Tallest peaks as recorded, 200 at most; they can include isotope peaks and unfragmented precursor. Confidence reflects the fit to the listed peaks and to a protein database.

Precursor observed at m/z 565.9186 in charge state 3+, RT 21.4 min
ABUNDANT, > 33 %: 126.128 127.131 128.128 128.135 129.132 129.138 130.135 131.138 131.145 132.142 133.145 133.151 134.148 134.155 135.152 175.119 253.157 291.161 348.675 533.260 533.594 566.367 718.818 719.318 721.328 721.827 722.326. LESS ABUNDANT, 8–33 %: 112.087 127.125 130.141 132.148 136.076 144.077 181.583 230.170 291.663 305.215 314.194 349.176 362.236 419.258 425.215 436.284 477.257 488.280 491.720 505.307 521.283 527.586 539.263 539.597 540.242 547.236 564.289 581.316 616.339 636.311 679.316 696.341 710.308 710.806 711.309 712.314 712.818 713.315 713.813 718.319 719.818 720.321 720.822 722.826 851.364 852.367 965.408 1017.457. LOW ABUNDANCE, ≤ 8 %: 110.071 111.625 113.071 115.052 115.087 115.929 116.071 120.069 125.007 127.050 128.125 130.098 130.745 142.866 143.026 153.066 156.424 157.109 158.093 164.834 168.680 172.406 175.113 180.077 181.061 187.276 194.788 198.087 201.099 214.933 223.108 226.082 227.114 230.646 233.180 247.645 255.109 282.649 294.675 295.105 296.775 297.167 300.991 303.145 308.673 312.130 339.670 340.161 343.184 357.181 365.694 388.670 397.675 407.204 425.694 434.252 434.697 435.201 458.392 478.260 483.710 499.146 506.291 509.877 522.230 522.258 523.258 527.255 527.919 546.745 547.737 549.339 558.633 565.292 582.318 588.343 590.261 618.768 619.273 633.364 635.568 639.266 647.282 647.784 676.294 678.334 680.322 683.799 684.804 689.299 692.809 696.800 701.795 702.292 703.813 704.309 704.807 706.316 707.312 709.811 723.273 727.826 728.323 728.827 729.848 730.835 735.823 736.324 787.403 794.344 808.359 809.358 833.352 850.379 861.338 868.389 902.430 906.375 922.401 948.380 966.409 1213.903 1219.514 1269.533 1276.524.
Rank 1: (tmtpro)-GGS(ph)QNGDDSYRR - firm
Mods: a TMTpro tag on the N-terminus and phosphorylation on S3; Calculated monoisotopic mass: 1694.7334 Da; Share of listed intensity explained: 58%; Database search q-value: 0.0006; Species: Plasmodium falciparum; Precursor neutral mass: 1694.734 Da; Order not fixed by the main ion series: S3-Q4, G6-D7, Y10-R11
Peak labels:
175.119 y1
247.645 y3^2
581.316 y4
291.161 y4^2
696.341 y5
348.675 y5^2
868.389 y7
434.697 y7^2
491.720 y8^2
362.236 b1
419.258 b2
157.109 y1-H2O
158.093 y1-NH3
314.194 y2-NH3
477.257 y3-NH3
564.289 y4-NH3
282.649 y4-NH3^2
678.334 y5-H2O
679.316 y5-NH3
339.670 y5-H2O^2
340.161 y5-NH3^2
794.344 y6-NH3
397.675 y6-NH3^2
850.379 y7-H2O
851.364 y7-NH3
425.694 y7-H2O^2
965.408 y8-NH3
546.745 y9-H2O^2
547.236 y9-NH3^2
590.261 y10-H3PO4^2
618.768 y11-H3PO4^2
488.280 b3-H3PO4
616.339 b4-H3PO4
787.403 b6-H3PO4
902.430 b7-H3PO4
1017.457 b8-H3PO4
533.260 p-H3PO4^3
407.204 int(SYR)
522.230 int(DSYR)
112.087 R-NH3 immonium
136.076 Y immonium
305.215 whole tag
126.128 reporter
127.125 reporter
127.131 reporter
128.125 reporter
128.128 reporter
128.135 reporter
129.132 reporter
129.138 reporter
130.135 reporter
130.141 reporter
131.138 reporter
131.145 reporter
132.142 reporter
132.148 reporter
133.145 reporter
133.151 reporter
134.148 reporter
134.155 reporter
135.152 reporter
291.663 y4^2 13C
349.176 y5^2 13C
435.201 y7^2 13C
478.260 y3-NH3 13C
533.594 p-H3PO4^3 13C
547.737 y9-NH3^2 13C
565.292 y4-NH3 13C
582.318 y4 13C
619.273 y11-H3PO4^2 13C
680.322 y5-NH3 13C
852.367 y7-NH3 13C
966.409 y8-NH3 13C

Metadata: Sample from Plasmodium falciparum 3D7. Sample conditions: strain: 3D7; material: schizonts; treatment: compound 2 for 2 h then washout for 15 min; extract: phosphopeptides (SMOAC TiO2 and Fe-NTA), high pH reversed-phase fraction; tmt mix: PKG-GFP control, pkg T695A and pkg T695E lines (rapamycin treated), 3 biological x 2 technical replicates; fraction: 4. Proteolysis: trypsin. The instrument was Orbitrap Eclipse, and the fragmentation method was HCD.